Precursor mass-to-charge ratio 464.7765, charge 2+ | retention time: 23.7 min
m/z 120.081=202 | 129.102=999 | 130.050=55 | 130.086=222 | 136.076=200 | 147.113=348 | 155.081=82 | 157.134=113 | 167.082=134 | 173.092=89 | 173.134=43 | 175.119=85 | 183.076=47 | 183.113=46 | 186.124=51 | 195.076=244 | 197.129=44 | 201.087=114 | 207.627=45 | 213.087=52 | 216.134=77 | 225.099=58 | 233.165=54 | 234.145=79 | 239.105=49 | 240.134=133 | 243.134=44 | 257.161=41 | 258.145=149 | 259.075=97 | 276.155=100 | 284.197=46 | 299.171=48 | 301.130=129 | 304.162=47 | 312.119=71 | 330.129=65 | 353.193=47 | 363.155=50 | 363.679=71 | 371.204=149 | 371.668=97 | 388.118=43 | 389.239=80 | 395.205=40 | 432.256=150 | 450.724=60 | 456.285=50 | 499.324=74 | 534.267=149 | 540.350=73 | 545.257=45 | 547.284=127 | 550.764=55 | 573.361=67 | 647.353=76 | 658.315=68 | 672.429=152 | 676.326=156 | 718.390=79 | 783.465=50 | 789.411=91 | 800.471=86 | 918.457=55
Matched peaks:
y1-H2O: 129.102
y1-NH3: 130.086
y1: 147.113
b2: 216.134
y5: 499.324
Candidates, best first:
1. KSDVPGVVK 0.75
Observed mass: 927.538 Da
Probably co-isolated: KQVAIIEK, 2+, precursor 464.79. Ions: b2 257.161, y2 276.155, y3 389.239, b5 540.350, y5 573.361, y6 672.429

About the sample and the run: The sample was prepared from Homo sapiens. The sample: strain: MOLM-14; material: cells; genotype: NRAS G12C; extract: multiplexed kinase inhibitor bead enrichment. Proteolysis was carried out with trypsin. The instrument was Q Exactive HF, and the fragmentation method was HCD.